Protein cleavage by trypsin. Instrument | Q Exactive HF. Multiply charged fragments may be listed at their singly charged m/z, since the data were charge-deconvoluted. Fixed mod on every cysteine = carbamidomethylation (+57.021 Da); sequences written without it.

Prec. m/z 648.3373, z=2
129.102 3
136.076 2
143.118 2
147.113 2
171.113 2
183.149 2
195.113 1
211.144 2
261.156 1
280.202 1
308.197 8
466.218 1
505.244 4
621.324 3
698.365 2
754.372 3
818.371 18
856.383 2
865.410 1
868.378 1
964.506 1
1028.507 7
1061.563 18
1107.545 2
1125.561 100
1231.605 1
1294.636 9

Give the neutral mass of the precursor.
That works out to 1294.660 Da: (m/z − 1.00728) × 2.

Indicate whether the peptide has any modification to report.
Yes, this peptide has oxidation on M10.

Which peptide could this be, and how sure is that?
- VAPPIPSEPM[Oxidation]NK [99%]

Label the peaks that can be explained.
y10	1125.561
y10-CH4SO	1061.563
y7	818.371
int(PPI)	308.197
y9	1028.507
y4	505.244
y1-H2O	129.102
int(PPIPSE)	621.324
y7-CH4SO	754.372
int(PI-CO)	183.149
y10-H2O	1107.545
int(PI)	211.144
b2	171.113
y1	147.113
a2	143.118
int(PP)	195.113
y2	261.156
y9-CH4SO	964.506

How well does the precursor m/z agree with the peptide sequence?
The calculated m/z equals 648.3368; accordingly, the error equals +0.7 ppm.

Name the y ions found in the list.
y1, y2, y4, y7, y9 and y10.